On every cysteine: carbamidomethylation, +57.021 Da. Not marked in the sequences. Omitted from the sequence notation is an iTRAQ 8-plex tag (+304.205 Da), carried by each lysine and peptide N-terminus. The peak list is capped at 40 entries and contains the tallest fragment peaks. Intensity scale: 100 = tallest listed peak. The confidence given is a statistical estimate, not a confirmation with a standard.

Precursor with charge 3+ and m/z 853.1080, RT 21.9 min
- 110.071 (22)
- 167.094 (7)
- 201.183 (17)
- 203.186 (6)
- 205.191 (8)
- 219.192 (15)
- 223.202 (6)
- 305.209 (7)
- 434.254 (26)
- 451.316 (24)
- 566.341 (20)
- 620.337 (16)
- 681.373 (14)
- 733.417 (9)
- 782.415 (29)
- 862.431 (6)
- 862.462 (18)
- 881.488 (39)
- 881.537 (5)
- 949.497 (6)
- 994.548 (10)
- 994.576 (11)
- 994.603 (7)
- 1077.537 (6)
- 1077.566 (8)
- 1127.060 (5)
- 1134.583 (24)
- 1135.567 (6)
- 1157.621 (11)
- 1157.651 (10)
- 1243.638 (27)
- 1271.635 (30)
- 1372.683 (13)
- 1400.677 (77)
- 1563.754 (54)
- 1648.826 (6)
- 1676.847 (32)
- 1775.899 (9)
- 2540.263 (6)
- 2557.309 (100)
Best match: EWLESQGHEYIVTDDK (secure)
Monoisotopic mass: 2556.2958 Da
Precursor mass error: +2.5 ppm
Bonds covered: 15 of 15
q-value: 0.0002
Source protein: Formate dehydrogenase, mitochondrial (Ahy_A05g022553, A0A444Z225)
Organism: Arachis hypogaea
Stretches of unproven order: none
Labelled peaks: {"2557.31": "precursor", "1400.68": "b9", "1563.75": "b10", "881.49": "y5", "1676.85": "b11", "1271.64": "b8", "782.42": "y4", "1243.64": "a8", "434.25": "b1", "1134.58": "b7", "451.32": "y1", "110.07": "immonium H", "566.34": "y2", "862.46": "b4", "620.34": "b2", "681.37": "y3", "1372.68": "a9", "994.58": "y6", "1157.62": "y7", "733.42": "b3", "1775.90": "b12", "1077.57": "b6", "949.50": "b5", "1648.83": "a11"}

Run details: Sample organism: Arachis hypogaea. Protease: trypsin. Instrument used: TripleTOF 5600.